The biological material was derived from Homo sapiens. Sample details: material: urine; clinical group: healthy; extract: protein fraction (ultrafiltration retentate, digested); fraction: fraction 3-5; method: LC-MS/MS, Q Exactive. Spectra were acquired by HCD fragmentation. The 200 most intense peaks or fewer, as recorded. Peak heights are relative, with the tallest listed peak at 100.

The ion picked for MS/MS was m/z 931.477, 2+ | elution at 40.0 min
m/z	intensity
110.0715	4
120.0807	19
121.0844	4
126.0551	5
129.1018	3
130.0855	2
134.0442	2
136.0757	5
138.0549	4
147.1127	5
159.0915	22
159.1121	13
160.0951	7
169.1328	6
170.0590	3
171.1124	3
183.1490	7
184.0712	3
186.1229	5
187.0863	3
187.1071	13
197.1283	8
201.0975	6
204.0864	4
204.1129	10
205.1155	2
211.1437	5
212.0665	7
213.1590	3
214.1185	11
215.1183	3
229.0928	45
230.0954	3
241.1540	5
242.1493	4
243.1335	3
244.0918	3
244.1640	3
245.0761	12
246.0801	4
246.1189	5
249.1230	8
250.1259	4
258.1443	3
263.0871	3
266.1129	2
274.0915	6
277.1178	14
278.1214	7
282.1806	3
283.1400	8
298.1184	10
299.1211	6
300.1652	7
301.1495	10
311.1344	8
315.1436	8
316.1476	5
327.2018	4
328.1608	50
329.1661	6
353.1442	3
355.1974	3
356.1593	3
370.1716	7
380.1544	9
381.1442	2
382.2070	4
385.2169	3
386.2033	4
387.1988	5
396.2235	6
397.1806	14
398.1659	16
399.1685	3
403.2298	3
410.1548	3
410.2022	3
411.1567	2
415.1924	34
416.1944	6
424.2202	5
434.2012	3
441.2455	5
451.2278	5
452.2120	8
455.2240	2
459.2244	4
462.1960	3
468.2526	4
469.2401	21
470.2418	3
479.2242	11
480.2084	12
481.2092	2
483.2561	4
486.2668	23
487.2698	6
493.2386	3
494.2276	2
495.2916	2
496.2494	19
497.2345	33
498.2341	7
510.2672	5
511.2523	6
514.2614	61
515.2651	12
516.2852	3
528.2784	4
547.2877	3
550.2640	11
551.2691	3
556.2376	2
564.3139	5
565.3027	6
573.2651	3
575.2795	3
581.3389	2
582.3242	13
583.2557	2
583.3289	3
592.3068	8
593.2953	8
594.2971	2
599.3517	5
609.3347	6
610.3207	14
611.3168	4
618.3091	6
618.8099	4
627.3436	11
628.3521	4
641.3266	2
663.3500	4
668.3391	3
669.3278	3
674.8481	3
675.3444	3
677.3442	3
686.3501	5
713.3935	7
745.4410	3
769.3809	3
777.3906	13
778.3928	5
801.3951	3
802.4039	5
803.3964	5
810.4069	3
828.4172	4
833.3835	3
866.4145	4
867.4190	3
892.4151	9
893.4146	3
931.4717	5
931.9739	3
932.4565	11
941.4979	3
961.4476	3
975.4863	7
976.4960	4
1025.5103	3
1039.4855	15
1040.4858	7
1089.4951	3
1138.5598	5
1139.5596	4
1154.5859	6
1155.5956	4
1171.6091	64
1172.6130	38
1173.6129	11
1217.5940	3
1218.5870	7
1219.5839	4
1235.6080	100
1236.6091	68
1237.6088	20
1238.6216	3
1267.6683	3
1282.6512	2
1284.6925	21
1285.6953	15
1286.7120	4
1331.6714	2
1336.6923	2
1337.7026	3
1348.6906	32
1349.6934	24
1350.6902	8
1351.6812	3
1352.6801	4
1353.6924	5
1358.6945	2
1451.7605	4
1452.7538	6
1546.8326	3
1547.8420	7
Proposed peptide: SVNNVLPVFDNLM[Oxidation]QQK, 99%
Chemical formula: C81H132N22O26S
Calculated mass: 1860.9404 Da
Bonds covered: 13 of 15
Protein match: Cathepsin D (CTSD, P07339)
Position in protein: 207-222
Protein's organism: Homo sapiens
Peak labels: 120.08 immonium F, 121.08 immonium F iso1, 129.10 y1-H2O, 130.09 y1-NH3, 147.11 y1, 159.11 a2, 169.13 int. PV-CO, 183.15 int. LP-CO, 186.12 int. VN-CO, 187.11 b2, 197.13 int. PV, 201.10 int. NN-CO, 211.14 int. LP, 213.16 int. VL, 214.12 int. VN, 229.09 int. NN, 230.10 int. NN iso1, 258.14 y2-NH3, 283.14 b3-H2O, 301.15 b3, 327.20 int. NVL, 328.16 int. VNN, 329.17 int. VNN iso1, 385.22 y3-H2O, 386.20 y3-NH3, 387.20 a4, 397.18 b4-H2O, 398.17 b4-NH3, 399.17 b4-NH3 iso1, 403.23 y3, 415.19 b4, 416.19 b4 iso1, 441.25 int. NNVL, 459.22 int. PVFD, 486.27 a5, 487.27 a5 iso1, 496.25 b5-H2O, 497.23 b5-NH3, 498.23 b5-NH3 iso1, 514.26 b5, 515.27 b5 iso1, 550.26 y4, 551.27 y4 iso1, 573.27 int. PVFDN, 599.35 a6, 609.33 b6-H2O, 610.32 b6-NH3, 618.31 y10++, 618.81 y10++ iso1, 627.34 b6, 628.35 b6 iso1, 663.35 y5, 674.85 y11++, 675.34 y11++ iso1, 686.35 int. PVFDNL, 713.39 y6-CH4SO, 777.39 y6, 778.39 y6 iso1, 828.42 y7-CH4SO, 892.42 y7, 893.41 y7 iso1, 931.47 parent++, 931.97 parent++ iso1, 975.49 y8-CH4SO, 976.50 y8-CH4SO iso1, 1039.49 y8, 1040.49 y8 iso1, 1138.56 y9, 1139.56 y9 iso1, 1171.61 y10-CH4SO, 1172.61 y10-CH4SO iso1, 1173.61 y10-CH4SO iso2, 1217.59 y10-H2O, 1218.59 y10-NH3, 1219.58 y10-NH3 iso1, 1235.61 y10, 1236.61 y10 iso1, 1237.61 y10 iso2, 1238.62 y10 iso3, 1284.69 y11-CH4SO, 1285.70 y11-CH4SO iso1, 1331.67 y11-NH3, 1348.69 y11, 1349.69 y11 iso1, 1350.69 y11 iso2